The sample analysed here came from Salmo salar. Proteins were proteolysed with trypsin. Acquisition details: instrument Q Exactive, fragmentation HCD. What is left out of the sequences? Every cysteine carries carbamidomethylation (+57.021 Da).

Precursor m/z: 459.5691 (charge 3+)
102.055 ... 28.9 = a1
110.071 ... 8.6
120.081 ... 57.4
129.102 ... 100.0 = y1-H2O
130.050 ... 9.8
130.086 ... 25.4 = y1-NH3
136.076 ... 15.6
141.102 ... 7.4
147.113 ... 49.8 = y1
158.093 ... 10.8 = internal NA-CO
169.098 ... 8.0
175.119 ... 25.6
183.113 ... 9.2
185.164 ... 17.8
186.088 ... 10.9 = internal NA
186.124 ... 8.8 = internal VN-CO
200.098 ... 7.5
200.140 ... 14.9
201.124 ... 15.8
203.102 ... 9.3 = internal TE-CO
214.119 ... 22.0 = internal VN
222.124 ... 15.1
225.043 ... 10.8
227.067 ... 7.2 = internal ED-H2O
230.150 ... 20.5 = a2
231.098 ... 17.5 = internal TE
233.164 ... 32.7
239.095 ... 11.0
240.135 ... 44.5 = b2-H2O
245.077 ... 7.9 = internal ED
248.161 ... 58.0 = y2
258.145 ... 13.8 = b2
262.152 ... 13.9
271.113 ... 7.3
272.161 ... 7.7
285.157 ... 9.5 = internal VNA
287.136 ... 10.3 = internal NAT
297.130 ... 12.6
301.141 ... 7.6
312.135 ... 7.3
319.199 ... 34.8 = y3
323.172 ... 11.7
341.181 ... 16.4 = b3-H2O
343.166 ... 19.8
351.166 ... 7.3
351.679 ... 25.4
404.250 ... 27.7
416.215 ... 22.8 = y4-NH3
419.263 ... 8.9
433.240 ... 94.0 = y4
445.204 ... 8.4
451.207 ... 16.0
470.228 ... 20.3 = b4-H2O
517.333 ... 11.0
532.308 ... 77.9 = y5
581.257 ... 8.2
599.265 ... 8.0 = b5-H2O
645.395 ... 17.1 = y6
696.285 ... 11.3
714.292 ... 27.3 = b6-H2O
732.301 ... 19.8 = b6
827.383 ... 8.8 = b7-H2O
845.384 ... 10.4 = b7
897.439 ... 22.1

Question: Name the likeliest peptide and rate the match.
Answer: EKTEEDLVNATK
Confidence: 0.99